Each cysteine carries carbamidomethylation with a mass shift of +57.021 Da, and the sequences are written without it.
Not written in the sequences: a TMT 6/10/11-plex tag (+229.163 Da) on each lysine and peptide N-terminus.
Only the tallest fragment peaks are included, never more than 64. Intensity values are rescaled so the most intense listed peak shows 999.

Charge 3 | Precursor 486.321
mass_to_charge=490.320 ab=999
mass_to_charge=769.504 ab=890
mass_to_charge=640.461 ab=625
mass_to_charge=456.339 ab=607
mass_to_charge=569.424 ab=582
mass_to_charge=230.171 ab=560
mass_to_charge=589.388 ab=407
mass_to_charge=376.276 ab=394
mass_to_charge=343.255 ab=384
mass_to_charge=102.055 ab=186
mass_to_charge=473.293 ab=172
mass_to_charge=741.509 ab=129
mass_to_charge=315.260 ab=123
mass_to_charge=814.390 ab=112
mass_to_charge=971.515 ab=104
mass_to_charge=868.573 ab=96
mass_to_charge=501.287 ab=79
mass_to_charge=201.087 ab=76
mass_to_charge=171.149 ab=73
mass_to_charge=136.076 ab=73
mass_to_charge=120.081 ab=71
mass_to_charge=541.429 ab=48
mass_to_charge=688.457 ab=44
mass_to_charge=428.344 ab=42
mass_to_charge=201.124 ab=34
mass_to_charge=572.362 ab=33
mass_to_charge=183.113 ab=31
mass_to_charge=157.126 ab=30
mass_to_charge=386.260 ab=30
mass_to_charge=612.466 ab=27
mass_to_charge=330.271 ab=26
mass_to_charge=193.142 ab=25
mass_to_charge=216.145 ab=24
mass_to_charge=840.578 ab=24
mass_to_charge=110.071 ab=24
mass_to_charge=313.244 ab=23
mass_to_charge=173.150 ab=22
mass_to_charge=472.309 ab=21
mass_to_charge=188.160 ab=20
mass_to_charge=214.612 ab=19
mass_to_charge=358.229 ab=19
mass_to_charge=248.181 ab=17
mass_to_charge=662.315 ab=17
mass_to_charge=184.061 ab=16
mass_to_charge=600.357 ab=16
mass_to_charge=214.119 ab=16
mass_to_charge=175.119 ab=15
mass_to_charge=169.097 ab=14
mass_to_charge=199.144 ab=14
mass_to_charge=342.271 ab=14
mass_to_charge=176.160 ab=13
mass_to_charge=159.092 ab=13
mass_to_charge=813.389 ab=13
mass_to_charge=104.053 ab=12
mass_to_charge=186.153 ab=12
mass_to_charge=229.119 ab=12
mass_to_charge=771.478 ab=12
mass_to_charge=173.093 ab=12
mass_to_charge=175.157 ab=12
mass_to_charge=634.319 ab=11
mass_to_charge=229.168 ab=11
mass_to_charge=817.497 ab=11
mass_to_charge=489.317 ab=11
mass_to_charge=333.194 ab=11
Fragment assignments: 102.06 = immonium E | 171.15 = internal VV-CO | 173.09 = internal AE-CO | 199.14 = internal VV | 201.09 = internal AE | 201.12 = internal EV-CO | 214.12 = internal VN | 229.12 = internal EV | 230.17 = tag ion | 315.26 = a1 | 343.26 = b1 | 376.28 = y1 | 428.34 = a2 | 456.34 = b2 | 472.31 = y2-H2O | 473.29 = y2-NH3 | 490.32 = y2 | 541.43 = a3 | 569.42 = b3 | 572.36 = y3-NH3 | 589.39 = y3 | 612.47 = a4 | 640.46 = b4 | 688.46 = y4 | 741.51 = a5 | 769.50 = b5 | 817.50 = y5 | 840.58 = a6 | 868.57 = b6
Hits: {"IIIAEVVNK": "high, 99%"}
PTMs: only the fixed ones
Elemental formula: C62[13C]8H123N13[15N]2O17
Monoisotopic mass: 1455.9430 Da
Share of listed intensity explained: 87%
Bonds covered: 8 of 8
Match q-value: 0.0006
From protein: Unconventional myosin-Ib (MYO1B, O43795)
Location: 987-995
Species: Homo sapiens
Measured neutral mass: 1455.941 Da

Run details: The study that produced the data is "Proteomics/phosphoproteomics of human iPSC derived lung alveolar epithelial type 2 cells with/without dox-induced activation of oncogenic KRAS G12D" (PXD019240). Derived from Homo sapiens. Experimental condition: strain: iPSC line with NKX2-1 GFP and SFTPC tdTomato reporters; material: iPSC-derived alveolar epithelial type 2 cells; genotype: doxycycline-inducible KRAS G12D in AAVS1; extract: whole proteome; tmt mix: doxycycline vs vehicle. Proteins were digested with trypsin. The spectra were recorded on Q Exactive HF-X. The peak lists were processed by MaxQuant, which moves fragments of known charge to their 1+ m/z.